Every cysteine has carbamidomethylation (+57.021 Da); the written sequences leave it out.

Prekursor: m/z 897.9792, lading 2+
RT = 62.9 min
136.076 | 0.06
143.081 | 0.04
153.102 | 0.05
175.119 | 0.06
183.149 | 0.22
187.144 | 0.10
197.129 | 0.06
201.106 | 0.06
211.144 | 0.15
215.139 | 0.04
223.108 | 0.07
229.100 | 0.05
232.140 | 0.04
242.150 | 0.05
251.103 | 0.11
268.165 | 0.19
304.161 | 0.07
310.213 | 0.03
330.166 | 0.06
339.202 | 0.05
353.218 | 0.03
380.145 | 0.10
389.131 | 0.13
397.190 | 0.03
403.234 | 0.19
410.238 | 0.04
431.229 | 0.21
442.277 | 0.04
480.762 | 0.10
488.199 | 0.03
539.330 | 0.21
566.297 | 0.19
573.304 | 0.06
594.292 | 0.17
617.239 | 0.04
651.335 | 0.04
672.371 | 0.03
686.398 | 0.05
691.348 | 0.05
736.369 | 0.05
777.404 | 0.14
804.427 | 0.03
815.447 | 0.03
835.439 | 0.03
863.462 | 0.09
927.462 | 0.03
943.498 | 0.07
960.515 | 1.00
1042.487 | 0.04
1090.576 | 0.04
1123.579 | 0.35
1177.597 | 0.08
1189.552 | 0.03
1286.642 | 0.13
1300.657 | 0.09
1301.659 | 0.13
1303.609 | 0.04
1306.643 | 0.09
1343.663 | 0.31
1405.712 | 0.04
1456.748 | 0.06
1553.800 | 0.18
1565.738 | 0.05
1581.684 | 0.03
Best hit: AAVPLGYYPPSVLYER
ID confidence: fair
Observed mass: 1793.944 Da
What each peak is: 175.119 y1 | 304.161 y2 | 863.462 y7 | 960.515 y8 | 480.762 y8^2+ | 1123.579 y9 | 1286.642 y10 | 1343.663 y11 | 1456.748 y12 | 1553.800 y13 | 777.404 y13^2+ | 143.081 b2 | 242.150 b3 | 339.202 b4 | 672.371 b7 | 835.439 b8 | 183.149 internal PL-28 | 197.129 internal VP | 211.144 internal PL | 268.165 internal AVP | 310.213 internal VPL | 431.229 internal PLGY | 594.292 internal PLGYY | 691.348 internal PLGYYP | 136.076 immonium Y

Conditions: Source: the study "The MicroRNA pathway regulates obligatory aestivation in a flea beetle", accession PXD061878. The sample comes from Psylliodes chrysocephalus. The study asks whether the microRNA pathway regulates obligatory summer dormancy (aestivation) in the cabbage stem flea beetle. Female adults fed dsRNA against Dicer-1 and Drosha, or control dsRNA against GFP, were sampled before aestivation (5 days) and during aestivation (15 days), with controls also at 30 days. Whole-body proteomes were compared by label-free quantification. Recorded for this sample: material: whole body, adult females (pool of 4). The peptides come from proteins digested with trypsin. MS2 spectra: HCD, acquired on Q Exactive.